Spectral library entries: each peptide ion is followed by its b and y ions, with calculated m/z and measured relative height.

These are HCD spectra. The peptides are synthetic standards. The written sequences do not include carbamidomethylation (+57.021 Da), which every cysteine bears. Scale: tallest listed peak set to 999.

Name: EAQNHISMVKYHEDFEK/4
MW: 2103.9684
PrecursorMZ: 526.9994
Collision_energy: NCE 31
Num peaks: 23
147.113 513 y1+
201.087 139 b2+
276.155 111 y2+
402.680 139 y6++
423.224 347 y3+
471.555 97 y11+++
484.211 250 y7++
509.250 55 y12+++
538.251 222 y4+
548.259 430 y8++
554.936 361 y13+++
592.951 721 y14+++
597.793 389 y9++
635.637 153 y15+++
653.628 153 b16+++
659.316 250 y16+++
663.313 541 y10++
667.293 291 y5+
706.829 999 y11++
763.371 361 y12++
804.352 305 y6+
967.416 319 y7+
1095.510 42 y8+

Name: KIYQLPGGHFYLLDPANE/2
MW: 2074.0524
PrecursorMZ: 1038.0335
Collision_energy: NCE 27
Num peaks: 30
242.186 30 b2+
262.103 160 y2+
333.140 40 y3+
430.193 999 y4+
497.777 10 b9++
533.308 30 b4+
545.220 200 y5+
571.311 40 b10++
646.392 250 b5+
652.843 70 b11++
658.304 40 y6+
709.385 100 b12++
743.445 10 b6+
765.927 70 b13++
771.388 30 y7+
800.466 10 b7+
823.440 300 b14++
857.488 20 b8+
871.967 30 b15++
907.485 110 b16++
917.444 10 y16++
934.452 30 y8+
964.507 100 b17++
994.547 50 b9+
1081.520 10 y9+
1141.615 50 b10+
1304.679 40 b11+
1417.763 30 b12+
1429.675 50 y13+
1530.847 10 b13+

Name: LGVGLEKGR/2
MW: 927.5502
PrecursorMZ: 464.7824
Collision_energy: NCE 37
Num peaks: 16
171.113 220 b2+
175.119 110 y1+
232.140 90 y2+
245.143 20 y4++
270.181 30 b3+
301.685 60 y5++
327.203 40 b4+
330.195 350 y6++
360.235 290 y3+
379.730 130 y7++
408.240 160 y8++
489.278 330 y4+
602.362 160 y5+
659.383 999 y6+
758.452 140 y7+
815.473 380 y8+

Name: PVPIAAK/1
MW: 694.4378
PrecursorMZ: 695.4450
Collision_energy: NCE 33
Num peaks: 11
147.113 30 y1+
197.128 110 b2+
218.150 50 y2+
289.187 220 y3+
294.181 90 b3+
402.271 20 y4+
407.265 80 b4+
478.302 100 b5+
499.324 999 y5+
549.340 70 b6+
598.392 40 y6+

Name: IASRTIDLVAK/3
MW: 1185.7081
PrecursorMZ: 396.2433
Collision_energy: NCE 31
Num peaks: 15
147.113 330 y1+
185.128 70 b2+
218.150 430 y2+
317.218 70 y3+
379.214 40 b7++
430.302 110 y4+
458.285 10 y8++
501.801 320 y9++
529.309 50 b5+
537.319 999 y10++
545.329 40 y5+
658.413 10 y6+
757.420 390 b7+
759.461 40 y7+
870.504 20 b8+

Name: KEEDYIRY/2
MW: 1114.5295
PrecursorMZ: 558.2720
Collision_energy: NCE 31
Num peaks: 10
258.145 60 b2+
338.182 70 y2+
387.187 20 b3+
451.266 90 y3+
467.735 30 b7++
502.214 50 b4+
614.330 280 y4+
729.357 210 y5+
858.399 729 y6+
987.442 999 y7+

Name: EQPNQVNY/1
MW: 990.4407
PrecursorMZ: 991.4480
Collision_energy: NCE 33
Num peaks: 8
258.108 360 b2+
296.124 180 y2+
395.193 90 y3+
469.204 160 b4+
523.251 120 y4+
597.263 200 b5+
696.331 170 b6+
734.347 999 y6+